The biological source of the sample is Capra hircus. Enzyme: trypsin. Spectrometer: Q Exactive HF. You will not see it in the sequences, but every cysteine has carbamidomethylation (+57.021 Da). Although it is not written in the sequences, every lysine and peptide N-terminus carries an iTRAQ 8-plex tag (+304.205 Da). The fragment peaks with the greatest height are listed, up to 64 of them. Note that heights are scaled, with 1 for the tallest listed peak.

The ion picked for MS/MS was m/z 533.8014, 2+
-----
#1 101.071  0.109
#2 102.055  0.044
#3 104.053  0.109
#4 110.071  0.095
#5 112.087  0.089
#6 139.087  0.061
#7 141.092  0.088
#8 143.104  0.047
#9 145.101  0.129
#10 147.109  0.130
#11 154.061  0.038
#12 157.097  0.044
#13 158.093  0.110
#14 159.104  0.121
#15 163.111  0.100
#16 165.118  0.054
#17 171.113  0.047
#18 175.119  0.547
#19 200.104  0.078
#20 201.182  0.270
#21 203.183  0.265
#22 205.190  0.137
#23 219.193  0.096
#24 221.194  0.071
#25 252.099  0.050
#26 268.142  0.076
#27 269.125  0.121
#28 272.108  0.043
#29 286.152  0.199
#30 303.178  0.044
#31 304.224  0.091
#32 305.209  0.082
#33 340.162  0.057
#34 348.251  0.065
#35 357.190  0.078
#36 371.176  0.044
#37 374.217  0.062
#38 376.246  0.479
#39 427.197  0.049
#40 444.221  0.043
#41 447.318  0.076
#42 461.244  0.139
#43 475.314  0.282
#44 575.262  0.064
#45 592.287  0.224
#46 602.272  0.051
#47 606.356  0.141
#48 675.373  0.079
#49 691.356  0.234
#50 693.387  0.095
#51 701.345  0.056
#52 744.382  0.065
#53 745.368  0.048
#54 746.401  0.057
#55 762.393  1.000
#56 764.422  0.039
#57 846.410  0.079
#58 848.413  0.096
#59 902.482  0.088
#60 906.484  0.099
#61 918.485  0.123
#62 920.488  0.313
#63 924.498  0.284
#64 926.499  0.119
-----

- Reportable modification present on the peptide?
  No reportable modification.

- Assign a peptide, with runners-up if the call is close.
  AVMSAQR
Confidence: 0.99
Lower-ranked matches: -

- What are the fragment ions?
  101.071 [Q immonium]; 104.053 [M immonium]; 112.087 [R-NH3 immonium]; 158.093 [y1-NH3]; 175.119 [y1]; 286.152 [y2-NH3]; 303.178 [y2]; 305.209 [intact tag]; 348.251 [a1]; 357.190 [y3-NH3]; 374.217 [y3]; 376.246 [b1]; 444.221 [y4-NH3]; 447.318 [a2]; 461.244 [y4]; 475.314 [b2]; 575.262 [y5-NH3]; 592.287 [y5]; 606.356 [b3]; 675.373 [b4-H2O]; 691.356 [y6]; 693.387 [b4]; 764.422 [b5]

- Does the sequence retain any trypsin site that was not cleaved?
  No.

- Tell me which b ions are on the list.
  b1, b2, b3, b4 and b5.

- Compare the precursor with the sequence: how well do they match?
  Using the theoretical m/z of 533.8027, one obtains an error of -2.4 ppm.

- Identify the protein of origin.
  L-fucose kinase (FCSK, A0A452E796), residues 676 to 682; it is shared, with other genes numbering 2.